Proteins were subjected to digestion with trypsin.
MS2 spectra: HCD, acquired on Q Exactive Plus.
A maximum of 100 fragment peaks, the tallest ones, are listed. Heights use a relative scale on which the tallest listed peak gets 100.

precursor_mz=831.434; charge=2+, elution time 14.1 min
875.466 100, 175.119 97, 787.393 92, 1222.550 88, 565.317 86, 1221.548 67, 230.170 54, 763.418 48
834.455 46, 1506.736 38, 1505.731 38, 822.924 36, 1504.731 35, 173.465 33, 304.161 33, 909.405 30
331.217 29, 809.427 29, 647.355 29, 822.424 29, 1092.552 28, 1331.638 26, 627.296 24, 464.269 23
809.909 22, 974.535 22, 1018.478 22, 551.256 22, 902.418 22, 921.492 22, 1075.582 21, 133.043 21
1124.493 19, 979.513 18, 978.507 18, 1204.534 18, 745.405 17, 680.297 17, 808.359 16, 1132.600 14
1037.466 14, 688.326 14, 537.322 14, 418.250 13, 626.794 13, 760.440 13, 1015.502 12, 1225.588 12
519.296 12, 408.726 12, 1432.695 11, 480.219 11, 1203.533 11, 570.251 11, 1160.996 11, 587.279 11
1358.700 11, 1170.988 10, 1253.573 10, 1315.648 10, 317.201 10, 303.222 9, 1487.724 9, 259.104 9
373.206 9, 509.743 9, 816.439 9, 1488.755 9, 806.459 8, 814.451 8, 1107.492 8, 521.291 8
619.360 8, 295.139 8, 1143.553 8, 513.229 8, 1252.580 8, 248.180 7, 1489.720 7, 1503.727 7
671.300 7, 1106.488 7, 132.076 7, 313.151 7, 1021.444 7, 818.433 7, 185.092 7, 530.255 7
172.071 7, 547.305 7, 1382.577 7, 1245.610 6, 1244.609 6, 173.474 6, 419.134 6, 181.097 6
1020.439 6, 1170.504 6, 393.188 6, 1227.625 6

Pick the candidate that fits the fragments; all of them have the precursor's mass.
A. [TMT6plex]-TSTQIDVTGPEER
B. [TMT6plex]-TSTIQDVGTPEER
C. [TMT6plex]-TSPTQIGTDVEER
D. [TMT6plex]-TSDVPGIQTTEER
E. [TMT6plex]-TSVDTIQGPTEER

A, peptide [TMT6plex]-TSTQIDVTGPEER.

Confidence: strong, 90%
Fragment ions: {"y1": 175.119, "y2": 304.161, "y4": 530.255, "y5": 587.279, "y6": 688.326, "y7": 787.393, "y8": 902.418, "y9": 1015.502, "y10": 1143.553, "y11": 1244.609, "y12": 1331.638, "b1": 331.217, "b2": 418.250, "b3": 519.296, "b4": 647.355, "b5": 760.440, "b6": 875.466, "b7": 974.535, "b8": 1075.582, "b9": 1132.600, "b11": 1358.700, "y4-NH3": 513.229, "y5-NH3": 570.251, "y6-NH3": 671.300, "a1": 303.222, "a4": 619.360, "prec-H2O^2": 822.424, "whole tag": 230.170, "prec-H2O^2 M+1": 822.924, "y11 M+1": 1245.610}